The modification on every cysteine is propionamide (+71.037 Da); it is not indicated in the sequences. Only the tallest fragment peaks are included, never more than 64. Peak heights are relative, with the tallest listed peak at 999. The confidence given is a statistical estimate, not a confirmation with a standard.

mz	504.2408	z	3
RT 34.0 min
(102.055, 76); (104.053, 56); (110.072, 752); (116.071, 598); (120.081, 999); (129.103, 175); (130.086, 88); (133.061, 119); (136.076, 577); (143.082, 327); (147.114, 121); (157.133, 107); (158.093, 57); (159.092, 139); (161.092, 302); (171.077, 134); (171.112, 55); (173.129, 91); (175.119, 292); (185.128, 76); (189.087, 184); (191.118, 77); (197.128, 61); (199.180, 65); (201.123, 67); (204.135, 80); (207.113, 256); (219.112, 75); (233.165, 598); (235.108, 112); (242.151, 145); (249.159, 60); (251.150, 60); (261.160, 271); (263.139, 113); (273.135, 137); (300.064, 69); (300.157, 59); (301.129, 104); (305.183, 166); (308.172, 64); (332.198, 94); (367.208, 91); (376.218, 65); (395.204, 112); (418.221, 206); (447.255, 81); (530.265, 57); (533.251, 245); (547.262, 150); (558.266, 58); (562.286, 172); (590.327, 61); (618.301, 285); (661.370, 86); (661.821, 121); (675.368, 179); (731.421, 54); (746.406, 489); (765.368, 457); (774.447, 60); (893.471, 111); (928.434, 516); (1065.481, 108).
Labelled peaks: 175.119: y1, 418.221: y3, 547.262: y4, 618.301: y5, 765.368: y6, 928.434: y7, 533.251: y8²⁺, 661.821: y11²⁺, 189.087: b2, 158.093: y1-NH3, 171.077: b2-H2O, 161.092: a2, 171.112: internal GI, 191.118: internal FA-CO, 219.112: internal FA, 251.150: internal IH, 273.135: internal HY-CO, 301.129: internal HY, 308.172: internal GIH, 395.204: internal SGIH, 102.055: imm. E, 110.072: imm. H, 120.081: imm. F, 136.076: imm. Y, 159.092: imm. W
Match: STSGIHYFAEGWR
Conf.: about even, 50%
Next best: STSGLHYFAEGWR [about even, 50%]
Mass alone cannot separate the I and L versions.
Observed mass: 1509.701 Da
Likely also present: LFALDAATGK (2+, m/z 503.78): 147.114: y1, 204.135: y2, 261.160: b2, 305.183: y3, 332.198: b3, 376.218: y4, 447.255: y5, 562.286: y6, 675.368: y7, 746.406: y8, 893.471: y9

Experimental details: Digestion enzyme: trypsin. The data come from Q Exactive.